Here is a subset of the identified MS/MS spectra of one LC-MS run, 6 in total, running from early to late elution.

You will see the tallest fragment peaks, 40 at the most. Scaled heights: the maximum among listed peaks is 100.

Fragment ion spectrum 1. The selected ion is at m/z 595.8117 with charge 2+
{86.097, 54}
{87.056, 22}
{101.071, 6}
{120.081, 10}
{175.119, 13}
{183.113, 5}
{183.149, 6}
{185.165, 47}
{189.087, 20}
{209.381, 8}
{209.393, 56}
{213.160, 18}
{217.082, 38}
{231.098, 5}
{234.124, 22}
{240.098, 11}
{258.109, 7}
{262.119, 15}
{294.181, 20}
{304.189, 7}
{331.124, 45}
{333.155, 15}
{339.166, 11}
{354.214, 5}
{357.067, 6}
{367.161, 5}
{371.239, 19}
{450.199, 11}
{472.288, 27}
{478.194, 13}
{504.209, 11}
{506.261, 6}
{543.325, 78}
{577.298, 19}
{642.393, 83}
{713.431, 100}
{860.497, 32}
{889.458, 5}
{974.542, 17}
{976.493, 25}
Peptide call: SENFAVATPVR
Confidence in the match: 99%
Lower-ranked matches: nothing close
Modifications: none
Chemical formula: C52H83N15O17
Calculated monoisotopic mass: 1189.6091 Da
Bonds covered: 8 of 10
From protein: Biliverdin reductase (bvdR, P72782)
Measured neutral mass: 1189.609 Da
Fragment ions:
{86.097, 54} = ?
{87.056, 22} = imm N
{101.071, 6} = ?
{120.081, 10} = imm F
{175.119, 13} = y1
{183.113, 5} = ?
{183.149, 6} = ?
{185.165, 47} = ?
{189.087, 20} = a2
{209.381, 8} = ?
{209.393, 56} = ?
{213.160, 18} = ?
{217.082, 38} = b2
{231.098, 5} = ?
{234.124, 22} = int(NF-CO)
{240.098, 11} = ?
{258.109, 7} = ?
{262.119, 15} = int(NF)
{294.181, 20} = ?
{304.189, 7} = ?
{331.124, 45} = b3
{333.155, 15} = int(NFA)
{339.166, 11} = ?
{354.214, 5} = y3-NH3
{357.067, 6} = ?
{367.161, 5} = ?
{371.239, 19} = y3
{450.199, 11} = a4
{472.288, 27} = y4
{478.194, 13} = b4
{504.209, 11} = ?
{506.261, 6} = ?
{543.325, 78} = y5
{577.298, 19} = ?
{642.393, 83} = y6
{713.431, 100} = y7
{860.497, 32} = y8
{889.458, 5} = ?
{974.542, 17} = y9
{976.493, 25} = ?

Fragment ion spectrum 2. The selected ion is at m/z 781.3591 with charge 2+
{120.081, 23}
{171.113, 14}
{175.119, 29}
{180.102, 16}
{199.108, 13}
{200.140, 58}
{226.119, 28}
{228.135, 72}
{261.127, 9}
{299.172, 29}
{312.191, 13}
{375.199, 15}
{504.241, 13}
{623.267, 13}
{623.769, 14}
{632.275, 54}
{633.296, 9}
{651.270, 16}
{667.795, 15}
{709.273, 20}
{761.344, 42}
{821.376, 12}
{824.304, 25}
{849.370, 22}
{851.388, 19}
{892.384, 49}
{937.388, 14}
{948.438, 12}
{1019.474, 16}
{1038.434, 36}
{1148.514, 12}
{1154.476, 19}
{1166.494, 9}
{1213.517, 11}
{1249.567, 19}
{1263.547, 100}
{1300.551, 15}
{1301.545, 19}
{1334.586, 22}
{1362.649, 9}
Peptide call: NIAPQTIDQMC(cam)DR
Confidence in the match: 99%
Lower-ranked matches: nothing close
Modifications: carbamidomethylation on C11
Chemical formula: C62H104N20O23S2
Calculated monoisotopic mass: 1560.7025 Da
Bonds covered: 8 of 12
From protein: UvrABC system protein A (uvrA, P73412)
Measured neutral mass: 1560.704 Da
Fragment ions:
{120.081, 23} = ?
{171.113, 14} = ?
{175.119, 29} = y1
{180.102, 16} = ?
{199.108, 13} = ?
{200.140, 58} = a2
{226.119, 28} = int(PQ)
{228.135, 72} = b2
{261.127, 9} = ?
{299.172, 29} = b3
{312.191, 13} = ?
{375.199, 15} = ?
{504.241, 13} = ?
{623.267, 13} = y10-H2O^2+
{623.769, 14} = y10-NH3^2+
{632.275, 54} = y10^2+
{633.296, 9} = ?
{651.270, 16} = ?
{667.795, 15} = y11^2+
{709.273, 20} = y5
{761.344, 42} = ?
{821.376, 12} = ?
{824.304, 25} = y6
{849.370, 22} = ?
{851.388, 19} = ?
{892.384, 49} = ?
{937.388, 14} = y7
{948.438, 12} = ?
{1019.474, 16} = ?
{1038.434, 36} = y8
{1148.514, 12} = ?
{1154.476, 19} = ?
{1166.494, 9} = y9
{1213.517, 11} = ?
{1249.567, 19} = ?
{1263.547, 100} = y10
{1300.551, 15} = ?
{1301.545, 19} = ?
{1334.586, 22} = y11
{1362.649, 9} = ?
Apparently also in the isolation window: LGEVHEGESTM(ox)DFMEQEAER (3+, m/z 780.66): 171.113 = b2; 375.199 = y3; 504.241 = y4; 761.344 = y6; 851.388 = b8; 892.384 = y7; 1154.476 = y9

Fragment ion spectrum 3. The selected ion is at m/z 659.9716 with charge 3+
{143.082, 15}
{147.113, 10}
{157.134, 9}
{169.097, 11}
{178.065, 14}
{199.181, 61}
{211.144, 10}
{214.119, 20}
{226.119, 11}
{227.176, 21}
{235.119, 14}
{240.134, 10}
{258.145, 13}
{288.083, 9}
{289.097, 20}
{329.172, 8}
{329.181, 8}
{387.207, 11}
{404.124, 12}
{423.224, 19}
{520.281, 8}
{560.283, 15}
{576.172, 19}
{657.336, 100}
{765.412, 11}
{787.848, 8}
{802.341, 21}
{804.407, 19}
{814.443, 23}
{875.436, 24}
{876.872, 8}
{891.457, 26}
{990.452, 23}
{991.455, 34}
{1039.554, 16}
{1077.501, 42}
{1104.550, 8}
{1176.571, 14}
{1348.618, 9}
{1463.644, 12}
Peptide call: ILC(cam)QDGDVSDAFPHFEK
Confidence in the match: 99%
Lower-ranked matches: nothing close
Modifications: carbamidomethylation on C3
Chemical formula: C87H128N22O29S
Calculated monoisotopic mass: 1976.8938 Da
Bonds covered: 12 of 16
From protein: Uncharacterized protein (sll5128, Q6ZEK2)
Measured neutral mass: 1976.893 Da
Fragment ions:
{143.082, 15} = ?
{147.113, 10} = y1
{157.134, 9} = ?
{169.097, 11} = ?
{178.065, 14} = ?
{199.181, 61} = a2
{211.144, 10} = ?
{214.119, 20} = ?
{226.119, 11} = ?
{227.176, 21} = b2
{235.119, 14} = int(PH)
{240.134, 10} = ?
{258.145, 13} = y2-H2O
{288.083, 9} = int(DGD)
{289.097, 20} = int(C(cam)Q)
{329.172, 8} = y5^2+
{329.181, 8} = ?
{387.207, 11} = b3
{404.124, 12} = int(C(cam)QD)
{423.224, 19} = y3
{520.281, 8} = ?
{560.283, 15} = y4
{576.172, 19} = ?
{657.336, 100} = y5
{765.412, 11} = ?
{787.848, 8} = y14-NH3^2+
{802.341, 21} = b7
{804.407, 19} = y6
{814.443, 23} = ?
{875.436, 24} = y7
{876.872, 8} = ?
{891.457, 26} = ?
{990.452, 23} = ?
{991.455, 34} = ?
{1039.554, 16} = ?
{1077.501, 42} = y9
{1104.550, 8} = ?
{1176.571, 14} = y10
{1348.618, 9} = y12
{1463.644, 12} = y13

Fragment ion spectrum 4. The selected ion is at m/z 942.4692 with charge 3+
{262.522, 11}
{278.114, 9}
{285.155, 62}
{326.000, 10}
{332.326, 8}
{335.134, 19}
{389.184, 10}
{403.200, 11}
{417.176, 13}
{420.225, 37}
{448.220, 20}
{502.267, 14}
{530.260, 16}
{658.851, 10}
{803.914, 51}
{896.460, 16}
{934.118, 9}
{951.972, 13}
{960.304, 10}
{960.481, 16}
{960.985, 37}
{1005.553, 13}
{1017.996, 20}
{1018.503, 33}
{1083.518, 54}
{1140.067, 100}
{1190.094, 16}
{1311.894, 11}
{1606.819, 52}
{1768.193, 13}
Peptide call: LGNYVLMDQGQPLEFDRPGASNYLK
Confidence in the match: 90%
Lower-ranked matches: nothing close
Modifications: none
Chemical formula: C126H193N33O39S
Calculated monoisotopic mass: 2824.3854 Da
Bonds covered: 9 of 24
From protein: Arginine biosynthesis bifunctional protein ArgJ (argJ, P74122)
Measured neutral mass: 2824.386 Da
Fragment ions:
{262.522, 11} = ?
{278.114, 9} = int(NY)
{285.155, 62} = b3
{326.000, 10} = ?
{332.326, 8} = ?
{335.134, 19} = int(GNY)
{389.184, 10} = ?
{403.200, 11} = ?
{417.176, 13} = ?
{420.225, 37} = a4
{448.220, 20} = b4
{502.267, 14} = ?
{530.260, 16} = b5-NH3
{658.851, 10} = ?
{803.914, 51} = y14^2+
{896.460, 16} = y16^2+
{934.118, 9} = ?
{951.972, 13} = y17-NH3^2+
{960.304, 10} = ?
{960.481, 16} = y17^2+
{960.985, 37} = y17^2+ isotope
{1005.553, 13} = y9
{1017.996, 20} = y18^2+
{1018.503, 33} = y18^2+ isotope
{1083.518, 54} = y19^2+
{1140.067, 100} = y20^2+
{1190.094, 16} = ?
{1311.894, 11} = ?
{1606.819, 52} = y14
{1768.193, 13} = ?

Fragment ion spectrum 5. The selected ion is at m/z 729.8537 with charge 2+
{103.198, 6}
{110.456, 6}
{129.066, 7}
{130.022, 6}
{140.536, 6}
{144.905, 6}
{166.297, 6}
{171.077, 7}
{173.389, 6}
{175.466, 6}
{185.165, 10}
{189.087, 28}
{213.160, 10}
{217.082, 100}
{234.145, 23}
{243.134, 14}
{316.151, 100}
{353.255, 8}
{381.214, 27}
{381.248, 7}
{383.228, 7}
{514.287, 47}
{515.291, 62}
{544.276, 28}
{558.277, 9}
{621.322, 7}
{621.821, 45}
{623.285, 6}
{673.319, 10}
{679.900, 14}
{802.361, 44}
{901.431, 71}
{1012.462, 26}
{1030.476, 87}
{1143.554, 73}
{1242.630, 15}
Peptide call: TDVLEVEEYFSK
Confidence in the match: 99%
Lower-ranked matches: nothing close
Modifications: none
Chemical formula: C66H99N13O24
Calculated monoisotopic mass: 1457.6926 Da
Bonds covered: 9 of 11
From protein: Adenylosuccinate lyase (purB, P74384)
Measured neutral mass: 1457.693 Da
Fragment ions:
{103.198, 6} = ?
{110.456, 6} = ?
{129.066, 7} = ?
{130.022, 6} = ?
{140.536, 6} = ?
{144.905, 6} = ?
{166.297, 6} = ?
{171.077, 7} = ?
{173.389, 6} = ?
{175.466, 6} = ?
{185.165, 10} = int(VL-CO)
{189.087, 28} = a2
{213.160, 10} = int(VL)
{217.082, 100} = b2
{234.145, 23} = y2
{243.134, 14} = int(LE)
{316.151, 100} = b3
{353.255, 8} = ?
{381.214, 27} = y3
{381.248, 7} = ?
{383.228, 7} = ?
{514.287, 47} = ?
{515.291, 62} = ?
{544.276, 28} = y4
{558.277, 9} = b5
{621.322, 7} = ?
{621.821, 45} = y10^2+
{623.285, 6} = ?
{673.319, 10} = y5
{679.900, 14} = ?
{802.361, 44} = y6
{901.431, 71} = y7
{1012.462, 26} = y8-H2O
{1030.476, 87} = y8
{1143.554, 73} = y9
{1242.630, 15} = y10

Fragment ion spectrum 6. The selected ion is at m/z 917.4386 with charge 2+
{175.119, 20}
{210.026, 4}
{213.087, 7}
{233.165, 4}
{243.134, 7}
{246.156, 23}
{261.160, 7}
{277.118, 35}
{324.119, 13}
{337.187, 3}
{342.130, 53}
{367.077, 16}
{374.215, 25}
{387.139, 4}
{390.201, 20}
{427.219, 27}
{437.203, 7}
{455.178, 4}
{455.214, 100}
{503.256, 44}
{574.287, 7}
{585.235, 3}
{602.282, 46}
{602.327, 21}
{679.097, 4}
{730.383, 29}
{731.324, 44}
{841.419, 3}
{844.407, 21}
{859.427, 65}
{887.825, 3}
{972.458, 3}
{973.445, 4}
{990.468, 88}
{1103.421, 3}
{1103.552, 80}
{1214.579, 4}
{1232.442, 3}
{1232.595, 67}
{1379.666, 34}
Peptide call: (pyro)-QTELFELMEQVEQAR
Confidence in the match: 99%
Lower-ranked matches: nothing close
Modifications: cyclisation to pyroglutamate on the N-terminus
Chemical formula: C79H124N20O28S
Calculated monoisotopic mass: 1832.8615 Da
Bonds covered: 13 of 14
From protein: Sll0909 protein (sll0909, P74322)
Measured neutral mass: 1832.863 Da
Fragment ions:
{175.119, 20} = y1
{210.026, 4} = ?
{213.087, 7} = b2
{233.165, 4} = int(LF-CO)
{243.134, 7} = int(EL)
{246.156, 23} = y2
{261.160, 7} = int(LF)
{277.118, 35} = int(FE)
{324.119, 13} = b3-H2O
{337.187, 3} = ?
{342.130, 53} = b3
{367.077, 16} = ?
{374.215, 25} = y3
{387.139, 4} = ?
{390.201, 20} = int(ELF)
{427.219, 27} = a4
{437.203, 7} = b4-H2O
{455.178, 4} = ?
{455.214, 100} = b4
{503.256, 44} = y4
{574.287, 7} = a5
{585.235, 3} = ?
{602.282, 46} = b5
{602.327, 21} = y5
{679.097, 4} = ?
{730.383, 29} = y6
{731.324, 44} = b6
{841.419, 3} = y7-H2O
{844.407, 21} = b7
{859.427, 65} = y7
{887.825, 3} = ?
{972.458, 3} = y8-H2O
{973.445, 4} = y8-NH3
{990.468, 88} = y8
{1103.421, 3} = ?
{1103.552, 80} = y9
{1214.579, 4} = y10-H2O
{1232.442, 3} = ?
{1232.595, 67} = y10
{1379.666, 34} = y11

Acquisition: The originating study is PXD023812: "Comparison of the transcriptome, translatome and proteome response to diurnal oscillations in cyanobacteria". The biological material was derived from Synechocystis sp. PCC 6803 substr. GT-I. Sample details: strain: PCC 6803 substrain GT-I; material: cells; medium: BG-11; setting: turbidostat photobioreactor, artificial day-night light regime, 7% CO2. Protein digestion was performed with trypsin. The instrument was Q Exactive HF, and the fragmentation method was HCD.